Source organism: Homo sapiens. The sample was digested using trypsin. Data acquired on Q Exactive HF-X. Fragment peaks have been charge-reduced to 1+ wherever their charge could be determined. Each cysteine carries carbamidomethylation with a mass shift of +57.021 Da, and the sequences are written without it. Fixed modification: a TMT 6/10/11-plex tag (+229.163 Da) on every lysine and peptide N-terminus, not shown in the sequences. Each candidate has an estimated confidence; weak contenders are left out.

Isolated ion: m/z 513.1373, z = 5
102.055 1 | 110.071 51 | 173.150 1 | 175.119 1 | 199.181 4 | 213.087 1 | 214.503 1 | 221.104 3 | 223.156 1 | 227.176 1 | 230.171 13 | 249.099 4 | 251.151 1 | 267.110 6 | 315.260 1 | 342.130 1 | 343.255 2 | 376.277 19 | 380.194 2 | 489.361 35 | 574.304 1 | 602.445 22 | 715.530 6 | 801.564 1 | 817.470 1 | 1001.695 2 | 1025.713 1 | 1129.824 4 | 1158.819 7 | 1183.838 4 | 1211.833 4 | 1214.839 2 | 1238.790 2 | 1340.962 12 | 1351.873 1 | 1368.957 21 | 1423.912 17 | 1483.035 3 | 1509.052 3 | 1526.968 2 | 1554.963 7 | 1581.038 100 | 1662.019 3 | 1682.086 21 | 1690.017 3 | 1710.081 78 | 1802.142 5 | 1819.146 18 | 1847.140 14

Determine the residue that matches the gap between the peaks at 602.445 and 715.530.
The difference is 113.085, which corresponds to leucine or isoleucine (L/I), residue mass 113.084.

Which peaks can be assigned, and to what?
| m/z | ion |
|---|---|
| 376.277 | y1 +K |
| 489.361 | y2 +L |
| 602.445 | y3 +I |
| 715.530 | y4 +L |
| 343.255 | b1 +I |
| 801.564 | b3 +TK |
| 1158.819 | b4 +K |
| 1368.957 | b6 +PI |
| 1581.038 | b8 +PD |
| 1710.081 | b9 +E |
| 1847.140 | b10 +H |
| 315.260 | a1 |
| 1340.962 | a6 |
| 1682.086 | a9 |
| 1819.146 | a10 |
| 199.181 | int LI-CO |
| 213.087 | int PD |
| 223.156 | int HL-CO |
| 227.176 | int LI |
| 249.099 | int EH-H2O |
| 251.151 | int HL |
| 267.110 | int EH |
| 342.130 | int PDE |
| 380.194 | int EHL |
| 102.055 | imm E |
| 110.071 | imm H |
| 230.171 | cleaved tag |

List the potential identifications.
{"ITKKPIPDEHLILK": 0.99}

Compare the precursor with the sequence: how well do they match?
+0.4 ppm, based on a calculated m/z of 513.1371.

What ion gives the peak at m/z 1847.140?
At m/z 1847.140 the ion is b10, which denotes the first 10 residues (ITKKPIPDEH), charge 1+.

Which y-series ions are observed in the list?
y1, y2, y3 and y4.